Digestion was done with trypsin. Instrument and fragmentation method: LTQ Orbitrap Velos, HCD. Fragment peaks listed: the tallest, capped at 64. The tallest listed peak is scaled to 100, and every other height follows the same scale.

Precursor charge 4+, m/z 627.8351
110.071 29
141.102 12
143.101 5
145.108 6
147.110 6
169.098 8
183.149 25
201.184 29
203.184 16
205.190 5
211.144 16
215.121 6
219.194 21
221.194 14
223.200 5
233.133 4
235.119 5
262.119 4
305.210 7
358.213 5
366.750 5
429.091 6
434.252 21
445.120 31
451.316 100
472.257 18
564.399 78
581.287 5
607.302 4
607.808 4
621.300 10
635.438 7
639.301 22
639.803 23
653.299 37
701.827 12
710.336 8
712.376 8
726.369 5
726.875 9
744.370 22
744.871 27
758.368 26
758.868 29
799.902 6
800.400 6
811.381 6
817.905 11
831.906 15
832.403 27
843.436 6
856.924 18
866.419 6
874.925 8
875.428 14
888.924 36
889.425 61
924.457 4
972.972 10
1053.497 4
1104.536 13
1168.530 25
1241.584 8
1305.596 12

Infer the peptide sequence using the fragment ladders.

The precursor, m/z 627.8351 with charge state 4+, has neutral mass 2507.311 Da.

y-ion ladder, read starting at the C-terminus, from H2O plus a proton (19.018):
y1 451.316: +432.298 = K(+304.21)
y2 564.399: +113.083 = L/I
y3 635.438: +71.039 = A
End of the y ladder to MH+: 1872.88 = an unread stretch

b series, reading in from the N-terminus, initial value a proton (1.007):
b1 434.252: +433.245 = E with the terminal +304.21
b2 581.287: +147.035 = M(+15.99)
b3 710.336: +129.049 = E
b4 811.381: +101.045 = T
b5 924.457: +113.076 = L/I
b6 1053.497: +129.040 = E
b7 1168.530: +115.033 = D
b8 1305.596: +137.066 = H

Given the precursor mass, the b ion at 1305.596 and the y ion at 635.438 break bonds that are 568.29 apart: an unread stretch

That gives [iTRAQ8plex]-EM[Oxidation]ETLEDH[568.29 Da]ALK[iTRAQ8plex]; these steps do not settle the rest. Mass does not tell L from I, so L stands for either.

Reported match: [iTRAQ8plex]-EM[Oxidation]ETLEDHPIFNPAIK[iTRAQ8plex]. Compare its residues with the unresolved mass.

568.29 Da is PIFNP, whose residues add up to 568.301.
Total: 2507.319 Da calculated, 2507.311 Da from the precursor.

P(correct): 99%
Matched peaks: imm. H (110.071); int. PA-CO (141.102); int. PA (169.098); int. PI-CO (183.149); int. PI (211.144); int. HP (235.119); int. FN (262.119); intact tag (305.210); int. PIF (358.213); y4²⁺ (366.750); b1 (434.252); y1 (451.316); int. PIFN (472.257); y2 (564.399); b2 (581.287); y3 (635.438); b8²⁺ (653.299); b9²⁺ (701.827); b3 (710.336); b10²⁺ (758.368); b10²⁺+i (758.868); b4 (811.381); b11²⁺ (831.906); b11²⁺+i (832.403); b12²⁺ (888.924); b12²⁺+i (889.425); b5 (924.457); b14²⁺ (972.972); b6 (1053.497); b7-CH4SO (1104.536); b7 (1168.530); b8-CH4SO (1241.584); b8 (1305.596)